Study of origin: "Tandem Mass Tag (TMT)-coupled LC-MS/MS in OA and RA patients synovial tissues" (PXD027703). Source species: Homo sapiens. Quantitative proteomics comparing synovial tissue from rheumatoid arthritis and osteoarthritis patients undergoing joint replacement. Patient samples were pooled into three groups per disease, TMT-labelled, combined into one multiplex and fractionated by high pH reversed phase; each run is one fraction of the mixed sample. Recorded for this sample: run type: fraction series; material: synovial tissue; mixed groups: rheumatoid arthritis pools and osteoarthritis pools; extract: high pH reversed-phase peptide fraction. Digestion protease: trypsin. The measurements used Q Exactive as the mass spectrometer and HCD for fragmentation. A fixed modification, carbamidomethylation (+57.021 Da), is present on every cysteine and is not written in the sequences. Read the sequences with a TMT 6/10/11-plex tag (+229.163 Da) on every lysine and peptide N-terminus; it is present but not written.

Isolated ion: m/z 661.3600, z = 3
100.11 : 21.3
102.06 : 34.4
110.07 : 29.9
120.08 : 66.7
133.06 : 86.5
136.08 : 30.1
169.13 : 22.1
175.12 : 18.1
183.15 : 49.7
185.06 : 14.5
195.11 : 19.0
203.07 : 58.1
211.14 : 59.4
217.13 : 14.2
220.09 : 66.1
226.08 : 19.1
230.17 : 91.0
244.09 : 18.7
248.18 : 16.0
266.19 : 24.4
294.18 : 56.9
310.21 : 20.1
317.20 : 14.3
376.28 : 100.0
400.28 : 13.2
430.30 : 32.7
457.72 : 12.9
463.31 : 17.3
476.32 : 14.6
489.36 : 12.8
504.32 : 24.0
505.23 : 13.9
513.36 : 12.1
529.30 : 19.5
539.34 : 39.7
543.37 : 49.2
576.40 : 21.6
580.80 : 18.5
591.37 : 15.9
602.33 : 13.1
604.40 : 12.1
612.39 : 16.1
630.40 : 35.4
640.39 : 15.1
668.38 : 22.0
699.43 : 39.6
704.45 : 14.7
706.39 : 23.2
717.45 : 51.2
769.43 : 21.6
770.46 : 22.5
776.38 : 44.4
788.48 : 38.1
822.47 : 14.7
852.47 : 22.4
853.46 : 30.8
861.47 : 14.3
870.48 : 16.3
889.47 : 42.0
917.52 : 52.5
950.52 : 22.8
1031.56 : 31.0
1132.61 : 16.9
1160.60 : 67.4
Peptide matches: {"SLLSSAENEPPVPLVSN": "very strong, 99%"}
Modified residues: only the fixed ones | Precursor mass error: +0.6 ppm | Matched intensity: 43% | From protein: Carbonic anhydrase 3 (CA3, P07451) | Position in protein: 227-243 | Precursor neutral mass: 1981.058 Da | Cleavage: one end was not made by the enzyme
Matched peaks: 230.17: intact tag, 133.06: y1, 1160.60: b9, 220.09: y2, 203.07: y2-NH3, 294.18: internal PPV, 917.52: b7, 543.37: b3, 699.43: b5-H2O, 788.48: b6, 630.40: b4, 102.06: Imm-E, 1031.56: b8, 504.32: internal PPVPL, 770.46: b6-H2O, 310.21: internal VPL, 529.30: y5, 1132.61: a9, 612.39: b4-H2O, 822.47: y8, 317.20: b1